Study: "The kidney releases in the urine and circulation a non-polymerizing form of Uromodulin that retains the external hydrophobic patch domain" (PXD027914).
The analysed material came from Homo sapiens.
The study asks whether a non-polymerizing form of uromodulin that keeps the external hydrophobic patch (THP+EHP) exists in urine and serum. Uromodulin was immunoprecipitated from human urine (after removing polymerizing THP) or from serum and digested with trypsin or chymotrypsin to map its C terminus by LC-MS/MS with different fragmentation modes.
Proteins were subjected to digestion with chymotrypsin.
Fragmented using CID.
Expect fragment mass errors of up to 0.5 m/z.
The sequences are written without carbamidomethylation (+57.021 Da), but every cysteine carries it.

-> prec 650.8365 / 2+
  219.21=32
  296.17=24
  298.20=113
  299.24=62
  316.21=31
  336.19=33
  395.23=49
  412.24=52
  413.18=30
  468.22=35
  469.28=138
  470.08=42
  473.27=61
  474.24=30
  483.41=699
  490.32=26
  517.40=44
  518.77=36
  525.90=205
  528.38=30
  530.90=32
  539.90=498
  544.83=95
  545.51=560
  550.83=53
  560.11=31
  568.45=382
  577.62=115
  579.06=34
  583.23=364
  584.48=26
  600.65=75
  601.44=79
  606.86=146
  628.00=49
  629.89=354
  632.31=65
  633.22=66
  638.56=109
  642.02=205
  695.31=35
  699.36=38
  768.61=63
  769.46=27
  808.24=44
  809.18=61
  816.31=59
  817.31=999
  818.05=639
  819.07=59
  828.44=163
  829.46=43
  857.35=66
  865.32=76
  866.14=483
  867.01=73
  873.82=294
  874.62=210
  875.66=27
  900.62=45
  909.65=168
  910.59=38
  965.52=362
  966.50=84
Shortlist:
- VTNERVEHIGF [very high, 99%]
Molecular formula: C57H89N17O18; Error: +1.0 ppm; Share of listed intensity explained: 30%; Neutral mass: 1299.658 Da; Residues whose order the peaks leave open: V1-E4, R5-V6
Ions assigned: 298.20 (b3-NH3), 336.19 (y3), 473.27 (y4), 483.41 (b8(2+)), 539.90 (b9(2+)), 568.45 (b10(2+)), 642.02 (precursor-H2O(2+)), 699.36 (b6), 828.44 (b7), 829.46 (b7 iso1), 857.35 (y7), 965.52 (b8), 966.50 (b8 iso1)